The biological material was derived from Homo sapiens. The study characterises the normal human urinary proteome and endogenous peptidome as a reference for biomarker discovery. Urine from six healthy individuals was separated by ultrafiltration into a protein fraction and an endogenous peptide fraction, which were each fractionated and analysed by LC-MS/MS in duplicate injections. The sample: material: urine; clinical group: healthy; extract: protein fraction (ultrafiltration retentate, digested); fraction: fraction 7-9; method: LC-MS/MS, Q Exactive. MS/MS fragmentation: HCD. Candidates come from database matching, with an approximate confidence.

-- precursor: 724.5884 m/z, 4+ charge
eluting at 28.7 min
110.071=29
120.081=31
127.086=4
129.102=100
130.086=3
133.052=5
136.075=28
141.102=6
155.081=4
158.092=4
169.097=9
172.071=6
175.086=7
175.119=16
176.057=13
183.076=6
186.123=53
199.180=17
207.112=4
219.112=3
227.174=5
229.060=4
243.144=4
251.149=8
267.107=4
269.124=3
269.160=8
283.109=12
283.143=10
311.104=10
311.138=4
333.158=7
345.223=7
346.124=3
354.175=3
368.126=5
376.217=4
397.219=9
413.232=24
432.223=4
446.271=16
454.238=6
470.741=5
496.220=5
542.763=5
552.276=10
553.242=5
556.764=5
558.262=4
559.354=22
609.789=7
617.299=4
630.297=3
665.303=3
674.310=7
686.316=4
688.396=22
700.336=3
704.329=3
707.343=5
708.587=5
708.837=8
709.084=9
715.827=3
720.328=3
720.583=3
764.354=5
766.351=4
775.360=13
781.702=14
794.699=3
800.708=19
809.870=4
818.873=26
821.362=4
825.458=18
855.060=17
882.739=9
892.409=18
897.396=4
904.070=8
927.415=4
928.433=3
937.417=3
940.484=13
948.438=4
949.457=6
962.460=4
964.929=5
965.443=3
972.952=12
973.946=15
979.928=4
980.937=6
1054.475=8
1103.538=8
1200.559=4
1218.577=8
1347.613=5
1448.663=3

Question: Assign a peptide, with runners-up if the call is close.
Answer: GKM(ox)YGPGGGKYFSTTEDYDHEITGLR (0.99)

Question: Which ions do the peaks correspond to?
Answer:
110.071 → imm H
120.081 → imm F
127.086 → internal GP-28
136.075 → imm Y
155.081 → internal GP
158.092 → y1-17
169.097 → b2-17
172.071 → internal GGG
175.119 → y1
186.123 → b2
243.144 → internal GGK
267.107 → internal HE
269.124 → internal GPGG
269.160 → b3-64
283.109 → internal M(ox)Y-28
283.143 → internal YF-28
311.104 → internal M(ox)Y
311.138 → internal YF
333.158 → b3
345.223 → y3
346.124 → internal TED
368.126 → internal M(ox)YG
397.219 → internal PGGGK
413.232 → y7^2
432.223 → b4-64
446.271 → y4
470.741 → y8^2
496.220 → b4
552.276 → y9^2
553.242 → b5
556.764 → b11^2
559.354 → y5
609.789 → y10^2
630.297 → b12^2
665.303 → b13-17^2
674.310 → y11^2
688.396 → y6
700.336 → b8-64
708.587 → parent-64^4
708.837 → parent-64^4 M+1
709.084 → parent-64^4 M+2
715.827 → b14-17^2
720.328 → parent-17^4
720.583 → parent-17^4 M+1
766.351 → b15-17^2
775.360 → y13^2
781.702 → y21^3
800.708 → y22^3
809.870 → y14-18^2
818.873 → y14^2
821.362 → b9
825.458 → y7
855.060 → y23^3
892.409 → y15^2
904.070 → y24^3
940.484 → y8
949.457 → b10
964.929 → y16-18^2
973.946 → y16^2
1103.538 → y9
1200.559 → y22^2
1218.577 → y10
1347.613 → y11
1448.663 → y12